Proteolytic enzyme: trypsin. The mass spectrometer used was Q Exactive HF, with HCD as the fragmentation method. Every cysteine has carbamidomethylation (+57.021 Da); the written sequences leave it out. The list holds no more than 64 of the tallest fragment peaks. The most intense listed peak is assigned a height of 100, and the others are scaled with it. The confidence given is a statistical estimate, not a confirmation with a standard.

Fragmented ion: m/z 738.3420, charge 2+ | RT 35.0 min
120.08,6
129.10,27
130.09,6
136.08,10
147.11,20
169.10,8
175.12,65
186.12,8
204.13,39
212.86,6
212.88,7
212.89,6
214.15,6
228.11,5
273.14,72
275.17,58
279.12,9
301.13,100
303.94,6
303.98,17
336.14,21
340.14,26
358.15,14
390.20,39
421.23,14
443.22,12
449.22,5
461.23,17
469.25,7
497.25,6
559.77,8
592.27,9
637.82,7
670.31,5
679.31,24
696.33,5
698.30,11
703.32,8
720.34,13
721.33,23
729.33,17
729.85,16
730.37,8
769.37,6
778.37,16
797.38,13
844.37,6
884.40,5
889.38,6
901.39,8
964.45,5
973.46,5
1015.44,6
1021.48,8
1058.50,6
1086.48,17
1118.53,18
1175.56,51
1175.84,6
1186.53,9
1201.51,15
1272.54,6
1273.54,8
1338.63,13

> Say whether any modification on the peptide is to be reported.
Yes. Mods: deamidation on N11.

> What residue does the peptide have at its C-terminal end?
K = lysine.

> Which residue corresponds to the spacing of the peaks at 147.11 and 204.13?
Gap of 57.02 observed, consistent with residue mass 57.02 for glycine (G).

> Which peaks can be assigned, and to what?
147.11 is y1 +K, 204.13 is y2 +G, 275.17 is y3 +A, 390.20 is y4 +N(deam), 461.23 is y5 +A, 592.27 is y6 +M, 679.31 is y7 +S, 778.37 is y8 +V, 964.45 is y9 +W, 1021.48 is y10 +G, 1118.53 is y11 +P, 559.77 is y11^2+, 1175.56 is y12 +G, 1338.63 is y13 +Y, 301.13 is b2 +HY, 358.15 is b3 +G, 698.30 is b6 +PGW, 797.38 is b7 +V, 884.40 is b8 +S, 1015.44 is b9 +M, 1086.48 is b10 +A, 1201.51 is b11 +N(deam), 1272.54 is b12 +A, 129.10 is y1-H2O, 130.09 is y1-NH3, 186.12 is y2-H2O, 340.14 is b3-H2O, 273.14 is a2, 670.31 is a6, 769.37 is a7, 729.33 is precursor-H2O^2+, 136.08 is immonium Y, 1273.54 is b12 M+1

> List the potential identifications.
HYGPGWVSMAN(deam)AGK (0.99)

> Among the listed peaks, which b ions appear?
b2, b3, b6, b7, b8, b9, b10, b11 and b12.

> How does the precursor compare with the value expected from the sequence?
The deviation from the calculated m/z of 738.3404 is +2.1 ppm.

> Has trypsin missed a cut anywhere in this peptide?
No.